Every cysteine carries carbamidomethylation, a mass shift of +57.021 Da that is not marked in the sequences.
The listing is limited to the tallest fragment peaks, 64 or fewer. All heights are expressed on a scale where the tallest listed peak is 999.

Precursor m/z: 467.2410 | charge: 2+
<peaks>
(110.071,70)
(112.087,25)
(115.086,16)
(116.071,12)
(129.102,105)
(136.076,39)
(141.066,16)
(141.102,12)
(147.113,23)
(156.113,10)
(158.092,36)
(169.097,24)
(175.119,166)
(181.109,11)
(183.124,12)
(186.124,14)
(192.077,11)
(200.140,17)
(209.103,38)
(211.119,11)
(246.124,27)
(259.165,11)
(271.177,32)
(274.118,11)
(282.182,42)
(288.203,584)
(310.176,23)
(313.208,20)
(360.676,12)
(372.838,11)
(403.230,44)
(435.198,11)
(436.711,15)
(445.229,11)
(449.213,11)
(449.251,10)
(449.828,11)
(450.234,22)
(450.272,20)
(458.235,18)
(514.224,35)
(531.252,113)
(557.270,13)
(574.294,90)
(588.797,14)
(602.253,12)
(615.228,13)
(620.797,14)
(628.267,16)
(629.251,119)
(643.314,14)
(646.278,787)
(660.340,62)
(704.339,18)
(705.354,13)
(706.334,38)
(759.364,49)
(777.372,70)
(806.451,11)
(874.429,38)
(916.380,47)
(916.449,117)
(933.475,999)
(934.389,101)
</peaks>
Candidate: RATSDDLR (prob. 0.99)
Mods: none
Molecular formula: C36H64N14O15
Calculated mass: 932.4676 Da
Matched intensity: 71%
Bond coverage: 5 of 7
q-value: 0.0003
Observed mass: 932.467 Da
Order not shown by the fragments: T3-D5
Matched peaks: 112.087 -> immonium R-NH3, 158.092 -> y1-NH3, 175.119 -> y1, 211.119 -> b2-NH3, 271.177 -> y2-NH3, 288.203 -> y2, 403.230 -> y3, 458.235 -> precursor-H2O^2, 514.224 -> b5-NH3, 531.252 -> b5, 628.267 -> b6-H2O, 629.251 -> b6-NH3, 646.278 -> b6, 706.334 -> y6, 759.364 -> b7, 777.372 -> y7, 933.475 -> precursor

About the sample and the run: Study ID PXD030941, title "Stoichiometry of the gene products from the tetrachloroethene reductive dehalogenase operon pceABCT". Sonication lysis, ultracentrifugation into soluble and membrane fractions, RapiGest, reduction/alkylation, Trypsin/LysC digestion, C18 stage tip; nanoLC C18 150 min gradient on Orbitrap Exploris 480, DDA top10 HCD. Digested with trypsin. The peptides were measured on Orbitrap Exploris 480.